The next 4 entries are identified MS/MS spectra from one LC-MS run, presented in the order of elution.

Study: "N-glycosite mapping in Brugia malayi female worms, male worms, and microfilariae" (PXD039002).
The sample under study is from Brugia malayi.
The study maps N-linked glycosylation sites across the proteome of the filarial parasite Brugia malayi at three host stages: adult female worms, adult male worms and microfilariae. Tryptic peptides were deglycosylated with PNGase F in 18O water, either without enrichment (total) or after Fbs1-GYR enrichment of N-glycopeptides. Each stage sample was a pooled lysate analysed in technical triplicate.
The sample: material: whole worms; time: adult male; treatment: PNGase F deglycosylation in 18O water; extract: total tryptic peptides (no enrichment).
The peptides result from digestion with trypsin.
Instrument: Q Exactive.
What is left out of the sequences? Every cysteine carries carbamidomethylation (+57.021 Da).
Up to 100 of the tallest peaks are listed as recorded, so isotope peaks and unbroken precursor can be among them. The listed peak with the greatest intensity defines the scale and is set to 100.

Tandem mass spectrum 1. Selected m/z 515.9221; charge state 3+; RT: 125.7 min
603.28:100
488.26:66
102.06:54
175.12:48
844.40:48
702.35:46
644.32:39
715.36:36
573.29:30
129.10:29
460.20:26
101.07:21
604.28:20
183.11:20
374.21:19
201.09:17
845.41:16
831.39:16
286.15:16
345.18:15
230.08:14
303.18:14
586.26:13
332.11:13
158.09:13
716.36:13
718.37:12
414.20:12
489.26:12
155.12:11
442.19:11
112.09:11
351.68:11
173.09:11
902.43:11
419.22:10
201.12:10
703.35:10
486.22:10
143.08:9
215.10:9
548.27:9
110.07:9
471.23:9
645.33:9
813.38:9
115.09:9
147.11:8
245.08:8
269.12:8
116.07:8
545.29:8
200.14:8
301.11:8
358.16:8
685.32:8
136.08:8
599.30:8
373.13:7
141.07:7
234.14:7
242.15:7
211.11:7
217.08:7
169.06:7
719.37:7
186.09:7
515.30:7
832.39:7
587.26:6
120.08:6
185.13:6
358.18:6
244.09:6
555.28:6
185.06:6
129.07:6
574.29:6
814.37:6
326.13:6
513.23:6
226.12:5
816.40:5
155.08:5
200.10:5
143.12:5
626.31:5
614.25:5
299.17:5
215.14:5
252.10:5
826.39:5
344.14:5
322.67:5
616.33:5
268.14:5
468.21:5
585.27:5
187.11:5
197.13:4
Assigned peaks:
- immonium Q, 101.07
- immonium E, 102.06
- immonium R-NH3, 112.09
- internal-AA-CO, 115.09
- internal-AA, 143.08
- y1-NH3, 158.09
- b3(2+), 173.09
- y1, 175.12
- internal-IA, 185.13
- internal-NA, 186.09
- internal-VD-CO, 187.11
- internal-AQ, 200.10
- internal-AE, 201.09
- internal-VD, 215.10
- internal-TD, 217.08
- internal-DN, 230.08
- y2-NH3, 286.15
- internal-DNA, 301.11
- y2, 303.18
- b6(2+), 322.67
- internal-TDD, 332.11
- internal-DDI, 344.14
- b3, 345.18
- y6(2+), 351.68
- b7(2+), 358.18
- y3, 374.21
- b8-NH3(2+), 414.20
- b4-H2O, 442.19
- b4, 460.20
- y4-NH3, 471.23
- y4, 488.26
- y4 isotope, 489.26
- a5, 545.29
- b5-H2O, 555.28
- b5, 573.29
- b5 isotope, 574.29
- y5-H2O, 585.27
- y5-NH3, 586.26
- y5-NH3 isotope, 587.26
- y5, 603.28
- y5 isotope, 604.28
- a6, 616.33
- b6-H2O, 626.31
- b6, 644.32
- b6 isotope, 645.33
- y6-NH3, 685.32
- y6, 702.35
- y6 isotope, 703.35
- b7, 715.36
- b7 isotope, 716.36
- y7-H2O, 813.38
- y7-NH3, 814.37
- a8, 816.40
- b8-H2O, 826.39
- y7, 831.39
- y7 isotope, 832.39
- b8, 844.40
- b8 isotope, 845.41
- y8, 902.43
Possible sequences:
1. KTDDIAAEVDNAQR, very strong
Chemical formula: C62H104N20O26; Calculated monoisotopic mass: 1544.7431 Da; Precursor error: +0.9 ppm; Share of listed intensity explained: 75%

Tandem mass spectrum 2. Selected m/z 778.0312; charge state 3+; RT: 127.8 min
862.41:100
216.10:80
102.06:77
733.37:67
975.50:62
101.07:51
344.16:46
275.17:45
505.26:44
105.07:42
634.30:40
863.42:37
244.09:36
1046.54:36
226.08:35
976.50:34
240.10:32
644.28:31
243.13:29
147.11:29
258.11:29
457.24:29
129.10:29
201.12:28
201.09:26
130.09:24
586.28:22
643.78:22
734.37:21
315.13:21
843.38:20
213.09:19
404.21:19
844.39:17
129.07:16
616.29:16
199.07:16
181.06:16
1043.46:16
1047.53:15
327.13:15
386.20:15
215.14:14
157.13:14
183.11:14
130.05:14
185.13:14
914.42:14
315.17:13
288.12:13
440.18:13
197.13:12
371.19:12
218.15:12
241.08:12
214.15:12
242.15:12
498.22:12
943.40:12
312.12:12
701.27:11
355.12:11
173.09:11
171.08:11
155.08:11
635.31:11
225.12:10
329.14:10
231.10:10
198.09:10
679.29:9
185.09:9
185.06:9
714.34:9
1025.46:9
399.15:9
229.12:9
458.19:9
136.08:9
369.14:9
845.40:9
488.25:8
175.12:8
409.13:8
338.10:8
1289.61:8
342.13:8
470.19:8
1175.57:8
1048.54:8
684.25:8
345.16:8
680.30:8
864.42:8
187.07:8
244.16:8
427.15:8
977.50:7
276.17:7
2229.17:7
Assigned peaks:
- immonium Q, 101.07
- immonium E, 102.06
- internal-GA, 129.07
- y1-H2O, 129.10
- y1-NH3, 130.09
- y1, 147.11
- internal-AI-CO, 157.13
- internal-EA-CO, 173.09
- internal-AI, 185.13
- internal-EG, 187.07
- b2-H2O, 198.09
- b2-NH3, 199.07
- internal-EA, 201.09
- y2-NH3, 201.12
- internal-ET-H2O, 213.09
- internal-QL-CO, 214.15
- internal-LE-CO, 215.14
- b2, 216.10
- y2, 218.15
- internal-LE-H2O, 225.12
- internal-EN-H2O, 226.08
- internal-EV, 229.12
- internal-ET, 231.10
- internal-EQ-H2O, 240.10
- internal-QL, 242.15
- internal-LE, 243.13
- internal-EN, 244.09
- internal-EQ, 258.11
- y3, 275.17
- y3 isotope, 276.17
- internal-TEG, 288.12
- internal-AEN, 315.13
- b3-NH3, 327.13
- internal-QEA, 329.14
- b3, 344.16
- b3 isotope, 345.16
- internal-QLE, 371.19
- y4-H2O, 386.20
- y4, 404.21
- b4, 457.24
- internal-EQEA, 458.19
- y9(2+), 488.25
- y5, 505.26
- b5, 586.28
- y6-H2O, 616.29
- y6, 634.30
- y6 isotope, 635.31
- b6, 714.34
- y7, 733.37
- y7 isotope, 734.37
- b7, 843.38
- y8, 862.41
- y8 isotope, 863.42
- y8 2nd isotope, 864.42
- b8, 914.42
- y9, 975.50
- y9 isotope, 976.50
- y9 2nd isotope, 977.50
- b9-H2O, 1025.46
- b9, 1043.46
- y10, 1046.54
- y10 isotope, 1047.53
- y10 2nd isotope, 1048.54
- y11, 1175.57
- y12, 1289.61
Possible sequences:
1. SQQLEQEAENEAIEVETEGAK, very strong
Chemical formula: C95H154N26O42; Calculated monoisotopic mass: 2331.0714 Da; Precursor error: +0.2 ppm; Share of listed intensity explained: 79%; Taxon: Brugia malayi

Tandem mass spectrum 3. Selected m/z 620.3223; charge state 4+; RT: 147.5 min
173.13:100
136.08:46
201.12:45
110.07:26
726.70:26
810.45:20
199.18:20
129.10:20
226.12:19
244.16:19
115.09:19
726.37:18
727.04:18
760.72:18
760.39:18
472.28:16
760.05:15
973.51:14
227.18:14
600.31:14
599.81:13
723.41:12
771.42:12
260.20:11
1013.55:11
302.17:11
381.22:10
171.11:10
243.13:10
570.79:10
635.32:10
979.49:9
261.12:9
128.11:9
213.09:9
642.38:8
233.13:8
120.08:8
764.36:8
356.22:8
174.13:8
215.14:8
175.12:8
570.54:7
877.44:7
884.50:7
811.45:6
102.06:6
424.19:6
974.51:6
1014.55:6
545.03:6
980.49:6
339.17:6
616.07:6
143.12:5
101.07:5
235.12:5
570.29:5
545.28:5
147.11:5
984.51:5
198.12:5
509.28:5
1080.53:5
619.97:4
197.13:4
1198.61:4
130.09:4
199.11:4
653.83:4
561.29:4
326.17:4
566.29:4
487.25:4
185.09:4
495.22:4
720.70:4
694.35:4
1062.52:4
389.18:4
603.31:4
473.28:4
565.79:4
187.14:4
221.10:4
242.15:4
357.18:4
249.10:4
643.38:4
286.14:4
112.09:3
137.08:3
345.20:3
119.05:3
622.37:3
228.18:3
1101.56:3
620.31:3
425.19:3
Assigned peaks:
- immonium Q, 101.07
- immonium H, 110.07
- y1-H2O, 129.10
- y1-NH3, 130.09
- immonium Y, 136.08
- immonium Y isotope, 137.08
- y1, 147.11
- internal-TP-CO, 171.11
- a2, 173.13
- a2 isotope, 174.13
- internal-PS, 185.09
- internal-IT-CO, 187.14
- internal-IT-H2O, 197.13
- internal-PQ-CO, 198.12
- internal-TP, 199.11
- b2, 201.12
- internal-IT, 215.14
- internal-PQ, 226.12
- internal-PY-CO, 233.13
- internal-HP, 235.12
- internal-LQ, 242.15
- y2, 244.16
- internal-PY, 261.12
- internal-TPS, 286.14
- b3, 302.17
- internal-TPSA, 357.18
- y3, 381.22
- internal-PQY, 389.18
- internal-PYY, 424.19
- internal-PYY isotope, 425.19
- y8(2+), 487.25
- internal-PYYA, 495.22
- y4, 509.28
- y19(4+), 545.03
- y19(4+) isotope, 545.28
- y20(4+), 570.29
- y20(4+) isotope, 570.54
- y20(4+) 2nd isotope, 570.79
- y10(2+), 599.81
- y10(2+) isotope, 600.31
- precursor-NH3(4+), 616.07
- y5, 622.37
- y6, 723.41
- y19(3+), 726.37
- y19(3+) isotope, 726.70
- y19(3+) 2nd isotope, 727.04
- y20(3+), 760.05
- y20(3+) isotope, 760.39
- y20(3+) 2nd isotope, 760.72
- y7, 810.45
- y7 isotope, 811.45
- y8, 973.51
- y8 isotope, 974.51
- y19-NH3(2+), 1080.53
- y9, 1101.56
- y10, 1198.61
Possible sequences:
1. SITPSATKPYYAPQYSTLQHPK, very strong
Chemical formula: C114H172N28O34; Calculated monoisotopic mass: 2477.2591 Da; Precursor error: +0.4 ppm; Share of listed intensity explained: 69%; Taxon: Brugia malayi

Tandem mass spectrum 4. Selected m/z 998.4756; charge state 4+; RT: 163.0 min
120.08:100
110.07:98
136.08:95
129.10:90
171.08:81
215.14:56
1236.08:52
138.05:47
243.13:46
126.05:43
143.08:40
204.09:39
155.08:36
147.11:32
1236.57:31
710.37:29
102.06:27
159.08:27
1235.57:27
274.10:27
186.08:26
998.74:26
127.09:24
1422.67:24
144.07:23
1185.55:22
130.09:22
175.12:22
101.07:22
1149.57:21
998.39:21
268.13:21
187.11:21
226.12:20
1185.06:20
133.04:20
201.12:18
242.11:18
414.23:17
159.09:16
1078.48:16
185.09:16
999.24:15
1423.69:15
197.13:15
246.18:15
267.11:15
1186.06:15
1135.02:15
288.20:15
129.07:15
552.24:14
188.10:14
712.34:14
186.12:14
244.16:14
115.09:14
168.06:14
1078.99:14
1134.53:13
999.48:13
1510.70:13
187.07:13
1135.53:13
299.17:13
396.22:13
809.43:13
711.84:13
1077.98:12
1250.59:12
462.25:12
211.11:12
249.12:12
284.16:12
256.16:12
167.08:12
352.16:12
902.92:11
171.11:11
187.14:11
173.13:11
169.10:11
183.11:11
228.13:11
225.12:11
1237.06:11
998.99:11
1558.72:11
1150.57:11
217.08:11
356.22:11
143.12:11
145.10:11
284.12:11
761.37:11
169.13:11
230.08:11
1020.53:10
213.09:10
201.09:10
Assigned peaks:
- a1, 102.06
- immonium H, 110.07
- immonium F, 120.08
- y1-H2O, 129.10
- y1-NH3, 130.09
- immonium Y, 136.08
- y1, 147.11
- a2, 215.14
- b2-H2O, 225.12
- b2, 243.13
- y2, 246.18
- internal-TGD, 274.10
- internal-HVD, 352.16
- b3, 356.22
- y7-H2O(2+), 396.22
- y4, 462.25
- y6, 710.37
- b13(2+), 711.84
- b13(2+) isotope, 712.34
- b14(2+), 761.37
- y7, 809.43
- b9, 1020.53
- y19(2+), 1077.98
- y19(2+) isotope, 1078.48
- y19(2+) 2nd isotope, 1078.99
- y20(2+), 1134.53
- y20(2+) isotope, 1135.02
- y20(2+) 2nd isotope, 1135.53
- b10, 1149.57
- b10 isotope, 1150.57
- y21(2+), 1185.06
- y21(2+) isotope, 1185.55
- y21(2+) 2nd isotope, 1186.06
- y22(2+), 1235.57
- y22(2+) isotope, 1236.08
- y22(2+) 2nd isotope, 1236.57
- b13, 1422.67
- b13 isotope, 1423.69
- y14, 1558.72
Possible sequences:
1. ELLIEHVDAETGDVTTLDNVMHGLEDGDYVTFSEVK, strong
Chemical formula: C173H268N42O64S; Calculated monoisotopic mass: 3989.8728 Da; Precursor error: +0.1 ppm; Share of listed intensity explained: 49%